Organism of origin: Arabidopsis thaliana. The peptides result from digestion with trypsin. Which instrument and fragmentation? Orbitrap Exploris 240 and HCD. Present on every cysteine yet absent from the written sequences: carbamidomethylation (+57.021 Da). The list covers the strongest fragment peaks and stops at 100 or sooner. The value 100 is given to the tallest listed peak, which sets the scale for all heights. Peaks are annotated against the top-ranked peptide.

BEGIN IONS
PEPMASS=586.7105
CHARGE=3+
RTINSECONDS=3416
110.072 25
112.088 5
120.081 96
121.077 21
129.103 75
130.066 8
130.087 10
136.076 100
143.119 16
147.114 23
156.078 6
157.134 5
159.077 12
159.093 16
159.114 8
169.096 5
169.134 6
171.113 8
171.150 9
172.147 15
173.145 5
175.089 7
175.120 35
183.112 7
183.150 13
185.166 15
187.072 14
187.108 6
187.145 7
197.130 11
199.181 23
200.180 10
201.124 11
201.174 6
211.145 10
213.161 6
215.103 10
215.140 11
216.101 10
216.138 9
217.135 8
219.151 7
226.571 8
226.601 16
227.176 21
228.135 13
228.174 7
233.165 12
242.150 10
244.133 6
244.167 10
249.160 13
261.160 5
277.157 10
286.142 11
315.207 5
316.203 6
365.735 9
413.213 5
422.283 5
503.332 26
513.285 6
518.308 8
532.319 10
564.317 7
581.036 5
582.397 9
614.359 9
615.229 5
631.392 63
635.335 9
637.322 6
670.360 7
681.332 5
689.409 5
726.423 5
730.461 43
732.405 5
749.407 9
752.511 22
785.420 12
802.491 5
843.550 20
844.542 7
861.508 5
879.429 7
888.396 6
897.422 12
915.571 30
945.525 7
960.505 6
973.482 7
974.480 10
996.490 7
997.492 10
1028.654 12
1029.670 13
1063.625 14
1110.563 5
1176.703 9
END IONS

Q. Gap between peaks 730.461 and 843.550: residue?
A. Peak-to-peak difference 113.089; matches leucine or isoleucine (L/I), residue mass 113.084.

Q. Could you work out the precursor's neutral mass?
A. The m/z less the proton mass (1.00728), all multiplied by 3, is 1757.110 Da.

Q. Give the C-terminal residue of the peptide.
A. Arginine, written R.

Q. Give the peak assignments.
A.
175.120 → y1+ +R
503.332 → y4+ +SIK
631.392 → y5+ +Q
316.203 → y5++
730.461 → y6+ +V
365.735 → y6++
843.550 → y7+ +L
422.283 → y7++
1063.625 → y9+ +GY
532.319 → y9++
1176.703 → y10+ +L
228.174 → b2+ +KV
582.397 → b5+ +QLL
752.511 → b7+ +LG
915.571 → b8+ +Y
1028.654 → b9+ +L
614.359 → y5-NH3+
211.145 → b2-NH3+
200.180 → a2+
581.036 → prec-NH3+++
112.088 → imm(R-NH3)
136.076 → imm(Y)

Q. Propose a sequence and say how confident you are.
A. KVQLLLGYLVQSIKR
Estimated probability: 99%

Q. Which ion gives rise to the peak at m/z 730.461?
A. m/z 730.461 is y6+: the last 6 residues (VQSIKR), charge 1+.

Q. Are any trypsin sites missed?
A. 2, C-terminal to K1 and K14.

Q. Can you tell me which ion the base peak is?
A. Identity of m/z 136.076: imm(Y) - the immonium ion of tyrosine.